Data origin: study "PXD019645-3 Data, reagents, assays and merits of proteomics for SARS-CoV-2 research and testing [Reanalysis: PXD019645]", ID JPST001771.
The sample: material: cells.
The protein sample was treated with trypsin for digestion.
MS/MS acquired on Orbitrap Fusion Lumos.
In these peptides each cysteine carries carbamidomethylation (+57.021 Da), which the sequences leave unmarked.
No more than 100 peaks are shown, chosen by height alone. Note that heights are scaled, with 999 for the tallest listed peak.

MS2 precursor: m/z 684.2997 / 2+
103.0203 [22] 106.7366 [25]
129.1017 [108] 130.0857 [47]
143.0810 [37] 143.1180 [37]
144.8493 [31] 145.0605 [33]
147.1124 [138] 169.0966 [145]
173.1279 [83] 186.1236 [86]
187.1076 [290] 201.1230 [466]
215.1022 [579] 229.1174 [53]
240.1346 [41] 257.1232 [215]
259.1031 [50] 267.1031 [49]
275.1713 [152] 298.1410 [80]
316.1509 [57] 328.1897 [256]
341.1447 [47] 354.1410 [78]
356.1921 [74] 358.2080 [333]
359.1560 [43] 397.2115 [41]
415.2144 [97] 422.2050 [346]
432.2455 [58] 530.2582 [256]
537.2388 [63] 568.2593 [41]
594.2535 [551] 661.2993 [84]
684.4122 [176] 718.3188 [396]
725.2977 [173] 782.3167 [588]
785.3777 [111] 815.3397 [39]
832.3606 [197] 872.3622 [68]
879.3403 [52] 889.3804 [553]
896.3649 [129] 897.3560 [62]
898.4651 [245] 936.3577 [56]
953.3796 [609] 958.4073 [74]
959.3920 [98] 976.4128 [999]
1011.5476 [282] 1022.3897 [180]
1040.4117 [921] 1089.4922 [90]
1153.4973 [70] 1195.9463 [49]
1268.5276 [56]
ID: VDISGNGMGDM(+15.99)GAK
Confidence in the match: secure
Formula: C53H90N16O22S2; Monoisotopic mass: 1366.5857 Da; Precursor error: -0.6 ppm; Bond coverage: 12 of 13; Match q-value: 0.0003; Precursor neutral mass: 1366.585 Da
Annotation: 147.11 -> y1+; 275.17 -> y3+; 422.21 -> y4+; 537.24 -> y5+; 594.25 -> y6+; 725.30 -> y7+; 782.32 -> y8+; 896.36 -> y9+; 953.38 -> y10+; 1040.41 -> y11+; 1153.50 -> y12+; 1268.53 -> y13+; 215.10 -> b2+; 328.19 -> b3+; 415.21 -> b4+; 129.10 -> y1-H2O+; 130.09 -> y1-NH3+; 201.12 -> y2-NH3+; 358.21 -> y4-CH4SO+; 530.26 -> y6-CH4SO+; 661.30 -> y7-CH4SO+; 354.14 -> y7-H2O++; 718.32 -> y8-CH4SO+; 832.36 -> y9-CH4SO+; 879.34 -> y9-NH3+; 889.38 -> y10-CH4SO+; 936.36 -> y10-NH3+; 976.41 -> y11-CH4SO+; 1022.39 -> y11-H2O+; 1089.49 -> y12-CH4SO+; 397.21 -> b4-H2O+; 187.11 -> a2+; 145.06 -> int. SG; 229.12 -> int. DI; 259.10 -> int. SGN; 298.14 -> int. DIS-H2O; 316.15 -> int. DIS